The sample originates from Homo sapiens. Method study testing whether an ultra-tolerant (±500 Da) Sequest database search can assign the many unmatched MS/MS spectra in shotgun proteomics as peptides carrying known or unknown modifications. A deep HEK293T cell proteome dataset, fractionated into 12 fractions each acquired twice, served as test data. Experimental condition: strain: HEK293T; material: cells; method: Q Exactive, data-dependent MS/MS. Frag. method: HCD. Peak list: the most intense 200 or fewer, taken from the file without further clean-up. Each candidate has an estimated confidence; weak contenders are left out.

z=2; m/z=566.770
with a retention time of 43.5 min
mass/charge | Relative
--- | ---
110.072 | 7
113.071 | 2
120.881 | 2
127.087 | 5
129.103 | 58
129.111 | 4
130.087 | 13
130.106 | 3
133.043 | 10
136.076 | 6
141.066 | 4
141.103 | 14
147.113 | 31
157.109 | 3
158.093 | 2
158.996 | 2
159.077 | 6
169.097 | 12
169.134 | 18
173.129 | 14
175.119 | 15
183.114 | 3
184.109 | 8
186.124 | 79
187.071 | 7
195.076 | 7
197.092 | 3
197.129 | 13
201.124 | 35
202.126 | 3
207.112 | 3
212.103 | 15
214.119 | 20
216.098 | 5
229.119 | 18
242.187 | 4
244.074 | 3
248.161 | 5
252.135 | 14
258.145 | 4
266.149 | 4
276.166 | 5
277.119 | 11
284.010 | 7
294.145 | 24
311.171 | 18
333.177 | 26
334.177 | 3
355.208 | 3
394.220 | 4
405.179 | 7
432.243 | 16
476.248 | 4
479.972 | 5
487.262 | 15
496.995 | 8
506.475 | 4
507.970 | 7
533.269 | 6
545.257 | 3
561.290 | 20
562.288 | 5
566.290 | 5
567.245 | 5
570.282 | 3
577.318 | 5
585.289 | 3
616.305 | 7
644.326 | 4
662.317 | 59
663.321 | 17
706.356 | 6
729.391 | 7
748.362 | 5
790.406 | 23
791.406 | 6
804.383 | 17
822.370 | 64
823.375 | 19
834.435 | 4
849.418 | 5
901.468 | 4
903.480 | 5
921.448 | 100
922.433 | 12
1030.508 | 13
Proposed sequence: NPVC[Carbamidomethyl]TEVGEK
Chance of being right: 99%
Modifications: carbamidomethylation on C4
Chemical formula: C46H77N13O18S
Theoretical neutral mass: 1131.5230 Da
Bond coverage: 6 of 9
Neutral mass: 1131.525 Da
Interpreted peaks:
147.113 → y1
333.177 → y3
432.243 → y4
561.290 → y5
822.370 → y7
921.448 → y8
212.103 → b2
311.171 → b3
129.103 → y1-H2O
130.087 → y1-NH3
258.145 → y2-H2O
644.326 → y6-H2O
195.076 → b2-NH3
294.145 → b3-NH3
184.109 → a2
133.043 → immonium C(cam)
130.106 → y1-H2O M+1
823.375 → y7 M+1